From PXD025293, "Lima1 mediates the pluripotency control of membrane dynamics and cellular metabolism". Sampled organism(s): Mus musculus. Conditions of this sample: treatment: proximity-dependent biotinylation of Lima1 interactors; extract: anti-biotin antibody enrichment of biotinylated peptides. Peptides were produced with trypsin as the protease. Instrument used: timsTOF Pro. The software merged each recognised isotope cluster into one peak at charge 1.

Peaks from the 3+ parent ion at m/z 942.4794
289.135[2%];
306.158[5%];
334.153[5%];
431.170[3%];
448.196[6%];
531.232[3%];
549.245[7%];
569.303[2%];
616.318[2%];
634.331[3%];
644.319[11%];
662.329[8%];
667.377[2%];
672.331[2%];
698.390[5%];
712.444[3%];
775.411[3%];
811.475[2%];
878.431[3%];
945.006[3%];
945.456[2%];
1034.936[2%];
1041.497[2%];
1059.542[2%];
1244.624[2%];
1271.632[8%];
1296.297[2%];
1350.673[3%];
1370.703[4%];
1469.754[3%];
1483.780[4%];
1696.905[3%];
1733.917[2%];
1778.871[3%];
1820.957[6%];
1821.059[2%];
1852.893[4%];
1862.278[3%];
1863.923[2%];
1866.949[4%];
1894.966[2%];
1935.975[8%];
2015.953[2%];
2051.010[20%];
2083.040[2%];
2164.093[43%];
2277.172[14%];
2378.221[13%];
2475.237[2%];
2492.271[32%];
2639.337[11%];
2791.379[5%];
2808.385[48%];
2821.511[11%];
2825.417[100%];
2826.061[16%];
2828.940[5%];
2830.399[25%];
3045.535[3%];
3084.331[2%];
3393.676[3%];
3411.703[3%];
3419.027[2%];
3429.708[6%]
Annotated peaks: [(698.390, "y(6)"), (811.475, "y(7)"), (1271.632, "y(10)"), (1370.703, "y(11)"), (1483.780, "y(12)"), (1733.917, "y(14)"), (1820.957, "y(15)"), (1935.975, "y(16)"), (2051.010, "y(17)"), (2164.093, "y(18)"), (2277.172, "y(19)"), (2378.221, "y(20)"), (2492.271, "y(21)"), (2639.337, "y(22)"), (334.153, "b(2)"), (448.196, "b(3)"), (549.245, "b(4)"), (662.329, "b(5)"), (775.411, "b(6)"), (2475.237, "y(21)-NH3"), (431.170, "b(3)-NH3"), (531.232, "b(4)-H2O"), (644.319, "b(5)-H2O"), (306.158, "a(2)"), (634.331, "a(5)"), (2825.417, "parent")]
Candidate: WFNTILDDSHLLVHC[Carbamidomethyl]YLSSLVHR
Probability correct: 99%
Modifications: carbamidomethylation on C15
Formula: C129H193N35O35S
Calculated monoisotopic mass: 2824.4119 Da
Bond coverage: 14 of 22
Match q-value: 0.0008
Protein: RNA helicase aquarius (Aqr, Q8CFQ3)
Protein positions: 269-291
Organism: Mus musculus
Observed mass: 2824.416 Da